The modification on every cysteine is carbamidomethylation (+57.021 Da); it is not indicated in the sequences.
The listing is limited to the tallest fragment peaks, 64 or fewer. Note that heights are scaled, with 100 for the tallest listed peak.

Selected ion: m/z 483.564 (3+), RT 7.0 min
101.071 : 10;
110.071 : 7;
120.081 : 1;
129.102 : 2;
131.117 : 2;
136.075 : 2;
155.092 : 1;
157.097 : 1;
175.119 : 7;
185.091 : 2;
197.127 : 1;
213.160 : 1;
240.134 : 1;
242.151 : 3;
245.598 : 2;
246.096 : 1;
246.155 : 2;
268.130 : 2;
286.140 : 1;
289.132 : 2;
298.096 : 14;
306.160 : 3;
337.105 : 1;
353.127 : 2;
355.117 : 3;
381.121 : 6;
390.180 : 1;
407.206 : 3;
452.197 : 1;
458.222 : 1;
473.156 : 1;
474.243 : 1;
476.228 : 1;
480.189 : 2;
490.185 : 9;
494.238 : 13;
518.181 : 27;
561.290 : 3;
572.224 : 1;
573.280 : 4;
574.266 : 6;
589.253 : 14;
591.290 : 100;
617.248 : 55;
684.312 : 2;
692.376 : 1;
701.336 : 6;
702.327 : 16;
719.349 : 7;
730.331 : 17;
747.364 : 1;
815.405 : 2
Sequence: HCGYVLQPSTMR
Certainty: confident
PTMs: only the fixed ones
Elemental formula: C61H97N19O18S2
Share of listed intensity explained: 93%
Bond coverage: 10 of 11
Precursor neutral mass: 1447.670 Da
Order not shown by the fragments: H1-C2
Interpreted peaks:
y1: 175.119
y2: 306.160
y3: 407.206
y4: 494.238
y5: 591.290
y6: 719.349
b2: 298.096
b3: 355.117
b4: 518.181
b5: 617.248
b6: 730.331
y2-NH3: 289.132
y3-NH3: 390.180
y4-H2O: 476.228
y5-H2O: 573.280
y5-NH3: 574.266
y6-H2O: 701.336
y6-NH3: 702.327
y7-NH3: 815.405
b3-H2O: 337.105
a4: 490.185
a5: 589.253
internal-PS-CO: 157.097
internal-PS: 185.091
internal-VL: 213.160
internal-LQ: 242.151
internal-PST-H2O: 268.130
internal-PST: 286.140
internal-CGY: 381.121
internal-CGYV: 480.189
immonium Q: 101.071
immonium H: 110.071
immonium Y: 136.075

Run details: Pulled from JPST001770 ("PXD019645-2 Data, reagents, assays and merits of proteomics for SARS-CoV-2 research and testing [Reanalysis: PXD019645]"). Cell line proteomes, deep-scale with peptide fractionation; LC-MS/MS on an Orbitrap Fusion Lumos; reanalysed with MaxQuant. The peptides come from proteins digested with trypsin. Run on Orbitrap Fusion Lumos.